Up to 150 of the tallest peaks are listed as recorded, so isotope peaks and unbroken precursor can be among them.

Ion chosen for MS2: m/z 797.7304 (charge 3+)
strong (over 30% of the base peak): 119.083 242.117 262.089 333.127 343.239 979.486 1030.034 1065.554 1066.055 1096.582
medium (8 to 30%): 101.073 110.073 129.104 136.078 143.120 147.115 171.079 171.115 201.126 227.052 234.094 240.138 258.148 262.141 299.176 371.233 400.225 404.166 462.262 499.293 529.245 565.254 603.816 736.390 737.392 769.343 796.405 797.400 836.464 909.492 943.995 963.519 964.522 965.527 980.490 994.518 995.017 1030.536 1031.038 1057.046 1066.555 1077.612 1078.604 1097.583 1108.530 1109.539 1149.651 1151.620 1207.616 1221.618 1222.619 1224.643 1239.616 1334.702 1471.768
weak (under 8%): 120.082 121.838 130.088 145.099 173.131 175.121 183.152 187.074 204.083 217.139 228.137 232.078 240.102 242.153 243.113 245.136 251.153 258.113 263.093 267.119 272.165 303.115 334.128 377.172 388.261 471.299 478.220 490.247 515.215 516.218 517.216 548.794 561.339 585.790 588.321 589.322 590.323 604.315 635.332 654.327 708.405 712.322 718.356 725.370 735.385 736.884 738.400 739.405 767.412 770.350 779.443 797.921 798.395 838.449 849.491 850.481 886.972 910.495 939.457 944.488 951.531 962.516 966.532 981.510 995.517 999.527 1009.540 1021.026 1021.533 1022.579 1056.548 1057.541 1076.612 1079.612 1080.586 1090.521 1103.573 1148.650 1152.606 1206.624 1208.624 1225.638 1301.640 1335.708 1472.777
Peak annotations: 262.089 = b2, 1066.055 = y20^2 13C, 1065.554 = y20^2, 979.486 = y9, 333.127 = b3, 1030.034 = y19^2, 1030.536 = y19^2 13C, 1221.618 = y11, 262.141 = y2, 994.518 = y18^2, 234.094 = a2, 736.390 = y13^2, 1066.555 = y20^2 13C2, 1108.530 = y10, 995.017 = y18^2 13C, 980.490 = y9 13C, 769.343 = y7, 565.254 = y5, 1334.702 = y12, 110.073 = imm H, 147.115 = y1, 1109.539 = y10 13C, 404.166 = b4, 1471.768 = y13, 1222.619 = y11 13C, 1057.046 = y20-18^2 13C, 943.995 = y17^2, 1031.038 = y19^2 13C2, 529.245 = b10^2, 129.104 = y1-18, 490.247 = y9^2, 1056.548 = y20-18^2, 944.488 = y17^2 13C, 995.517 = y18^2 13C2, 120.082 = imm F, 1335.708 = y12 13C, 1090.521 = y10-18, 1472.777 = y13 13C, 478.220 = y4, 1057.541 = y20-18^2 13C2, 1021.533 = y19-18^2 13C, 585.790 = b11^2, 712.322 = y6, 377.172 = y3, 770.350 = y7 13C, 303.115 = internal C(cam)AA, 263.093 = b2 13C, 886.972 = y16^2, 130.088 = y1-17, 1021.026 = y19-18^2, 334.128 = b3 13C
Best match: TC(cam)AATNSTLHLIEPLGFSTDDK
Match confidence: confident, 99%
Modified residues: carbamidomethylation on C2
Intensity explained: 43%
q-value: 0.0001
Protein's organism: Carnobacterium maltaromaticum
Stretches of unproven order: T1-C2, S7-L9, P14-L15

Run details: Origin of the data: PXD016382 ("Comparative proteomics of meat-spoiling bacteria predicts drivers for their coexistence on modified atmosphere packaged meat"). Experimental condition: material: bacterial cells; medium: meat simulation medium; time: exponential growth phase. Proteolysis: trypsin. How were the spectra acquired? On Q Exactive HF-X, using HCD.